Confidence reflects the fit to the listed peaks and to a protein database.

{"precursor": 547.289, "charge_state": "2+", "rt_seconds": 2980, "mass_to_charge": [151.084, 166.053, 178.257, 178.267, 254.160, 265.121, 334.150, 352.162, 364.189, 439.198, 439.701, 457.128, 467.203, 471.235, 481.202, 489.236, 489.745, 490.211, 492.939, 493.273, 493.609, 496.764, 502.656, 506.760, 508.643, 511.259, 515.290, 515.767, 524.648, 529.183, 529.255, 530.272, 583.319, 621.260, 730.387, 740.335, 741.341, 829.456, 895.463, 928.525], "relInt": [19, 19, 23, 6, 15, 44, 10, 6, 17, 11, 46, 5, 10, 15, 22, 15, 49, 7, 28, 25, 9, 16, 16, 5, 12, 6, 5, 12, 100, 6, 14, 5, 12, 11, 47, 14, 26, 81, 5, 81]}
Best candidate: TPERVFVVM[Oxidation]
How sure: almost certain
Alternatives: nothing close
Modified residues: oxidation on M9; Chemical formula: C49H80N12O14S; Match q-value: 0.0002
Peak annotations: 166.053 [y1+] | 265.121 [y2+] | 364.189 [y3+] | 511.259 [y4+] | 895.463 [y7+] | 496.764 [y8++] | 583.319 [b5+] | 730.387 [b6+] | 829.456 [b7+] | 928.525 [b8+] | 515.290 [p-CH4SO++]

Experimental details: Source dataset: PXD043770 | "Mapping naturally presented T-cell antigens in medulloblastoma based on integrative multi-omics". Material from Homo sapiens was analysed. Sample details: material: brain tumor tissue; clinical group: medulloblastoma; extract: HLA class I immunoprecipitation (W6/32). Enzyme: none (no digestion step). Measured on Orbitrap Fusion Lumos (CID).